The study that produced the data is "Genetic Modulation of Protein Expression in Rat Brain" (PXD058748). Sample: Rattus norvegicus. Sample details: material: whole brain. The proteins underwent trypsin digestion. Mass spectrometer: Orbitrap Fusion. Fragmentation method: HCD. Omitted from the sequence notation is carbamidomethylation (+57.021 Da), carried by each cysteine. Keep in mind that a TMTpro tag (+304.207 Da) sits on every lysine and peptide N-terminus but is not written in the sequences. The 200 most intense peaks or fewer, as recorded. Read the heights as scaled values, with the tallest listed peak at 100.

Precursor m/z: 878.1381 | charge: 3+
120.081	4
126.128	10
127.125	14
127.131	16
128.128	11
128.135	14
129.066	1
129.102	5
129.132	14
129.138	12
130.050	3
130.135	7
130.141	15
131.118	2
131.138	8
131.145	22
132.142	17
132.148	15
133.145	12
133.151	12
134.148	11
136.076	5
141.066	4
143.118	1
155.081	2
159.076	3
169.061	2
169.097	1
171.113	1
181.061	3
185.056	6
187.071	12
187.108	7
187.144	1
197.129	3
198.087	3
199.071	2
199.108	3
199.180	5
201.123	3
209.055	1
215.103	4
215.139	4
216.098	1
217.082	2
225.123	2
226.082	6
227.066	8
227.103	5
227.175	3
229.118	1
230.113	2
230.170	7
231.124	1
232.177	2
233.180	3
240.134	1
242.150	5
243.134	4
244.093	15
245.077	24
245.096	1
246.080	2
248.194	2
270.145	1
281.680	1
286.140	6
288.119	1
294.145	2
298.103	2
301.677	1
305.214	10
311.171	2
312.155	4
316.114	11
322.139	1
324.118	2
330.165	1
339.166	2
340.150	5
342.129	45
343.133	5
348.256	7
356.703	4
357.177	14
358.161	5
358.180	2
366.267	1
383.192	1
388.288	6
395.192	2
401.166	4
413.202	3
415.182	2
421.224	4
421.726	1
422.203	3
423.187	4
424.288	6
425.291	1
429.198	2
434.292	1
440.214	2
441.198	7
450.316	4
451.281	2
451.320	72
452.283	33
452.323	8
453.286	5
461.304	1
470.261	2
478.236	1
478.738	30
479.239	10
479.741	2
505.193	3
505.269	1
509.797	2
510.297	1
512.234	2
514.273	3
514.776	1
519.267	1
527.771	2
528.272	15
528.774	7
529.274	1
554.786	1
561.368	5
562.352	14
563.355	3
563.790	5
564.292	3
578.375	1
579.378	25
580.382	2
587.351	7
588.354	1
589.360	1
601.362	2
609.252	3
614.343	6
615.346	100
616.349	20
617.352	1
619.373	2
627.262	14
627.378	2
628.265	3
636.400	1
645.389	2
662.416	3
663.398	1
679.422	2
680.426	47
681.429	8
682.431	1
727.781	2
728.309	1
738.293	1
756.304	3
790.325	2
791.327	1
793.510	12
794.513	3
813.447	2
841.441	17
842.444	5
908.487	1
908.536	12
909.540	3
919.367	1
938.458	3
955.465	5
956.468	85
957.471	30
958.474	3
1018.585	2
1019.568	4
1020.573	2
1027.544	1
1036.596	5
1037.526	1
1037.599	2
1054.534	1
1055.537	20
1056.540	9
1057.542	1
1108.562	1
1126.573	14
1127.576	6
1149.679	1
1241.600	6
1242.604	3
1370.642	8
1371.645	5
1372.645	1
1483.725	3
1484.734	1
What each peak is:
- imm. F, 120.081
- reporter ion, 126.128
- reporter ion, 127.125
- reporter ion, 127.131
- reporter ion, 128.128
- reporter ion, 128.135
- reporter ion, 129.132
- reporter ion, 129.138
- reporter ion, 130.135
- reporter ion, 130.141
- reporter ion, 131.138
- reporter ion, 131.145
- reporter ion, 132.142
- reporter ion, 132.148
- reporter ion, 133.145
- reporter ion, 133.151
- reporter ion, 134.148
- imm. Y, 136.076
- internal VA-CO, 143.118
- internal AD-CO, 159.076
- internal VA, 171.113
- internal AD, 187.071
- internal DV-CO, 187.108
- internal IT-CO, 187.144
- internal IT-H2O, 197.129
- internal PE-CO, 199.108
- internal LI-CO, 199.180
- internal DI-CO, 201.123
- internal DV, 215.103
- internal IT, 215.139
- internal QD-CO, 216.098
- internal ED-CO, 217.082
- internal EL-H2O, 225.123
- internal ED-H2O, 227.066
- internal PE, 227.103
- internal LI, 227.175
- internal DI, 229.118
- internal TQ, 230.113
- internal IQ, 242.150
- internal EL, 243.134
- internal QD, 244.093
- internal ED, 245.077
- internal QD iso1, 245.096
- internal ED iso1, 246.080
- y2-NH3^2, 281.680
- internal DVA, 286.140
- internal ADE-H2O, 298.103
- cleaved tag, 305.214
- internal DIT-H2O, 312.155
- internal ADE, 316.114
- internal PED-H2O, 324.118
- internal DIT, 330.165
- internal DEL-H2O, 340.150
- internal PED, 342.129
- internal PED iso1, 343.133
- internal IQD, 357.177
- internal DEL, 358.161
- internal IQD iso1, 358.180
- internal DVAD, 401.166
- internal EDVA, 415.182
- a1, 424.288
- a1 iso1, 425.291
- internal ADEL, 429.198
- y1-NH3, 434.292
- internal PEDV, 441.198
- y1, 451.320
- b1, 452.283
- y1 iso1, 452.323
- b1 iso1, 453.286
- internal LIQD, 470.261
- internal YPED, 505.193
- y6-H2O^2, 509.797
- y6-H2O^2 iso1, 510.297
- internal PEDVA, 512.234
- y2-H2O, 561.368
- y2-NH3, 562.352
- y2-NH3 iso1, 563.355
- y2, 579.378
- y2 iso1, 580.382
- a2, 587.351
- a2 iso1, 588.354
- b2, 615.346
- b2 iso1, 616.349
- b2 iso2, 617.352
- internal PEDVAD, 627.262
- internal PEDVAD iso1, 628.265
- y3-H2O, 662.416
- y3-NH3, 663.398
- y3, 680.426
- y3 iso1, 681.429
- y3 iso2, 682.431
- y4, 793.510
- y4 iso1, 794.513
- a4, 813.447
- b4, 841.441
- b4 iso1, 842.444
- y5, 908.536
- y5 iso1, 909.540
- b5-H2O, 938.458
- b5, 956.468
- b5 iso1, 957.471
- b5 iso2, 958.474
- y6-H2O, 1018.585
- y6-NH3, 1019.568
- y6-NH3 iso1, 1020.573
- a6, 1027.544
- y6, 1036.596
- b6-H2O, 1037.526
- y6 iso1, 1037.599
- b6, 1055.537
- b6 iso1, 1056.540
- b6 iso2, 1057.542
- b7-H2O, 1108.562
- b7, 1126.573
- b7 iso1, 1127.576
- y7, 1149.679
- b8, 1241.600
- b8 iso1, 1242.604
- b9, 1370.642
- b9 iso1, 1371.645
- b9 iso2, 1372.645
- b10, 1483.725
- b10 iso1, 1484.734
Top hit: FYPEDVADELIQDITQK (99%)
Elemental formula: C107[13C]14H188N22[15N]4O38; Monoisotopic mass: 2631.3929 Da; Precursor mass error: -0.2 ppm; Cleavages seen: 15 of 16; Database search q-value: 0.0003; Source protein: Ezrin (Ezr, P31977); Position in protein: 84-100; Species: Rattus norvegicus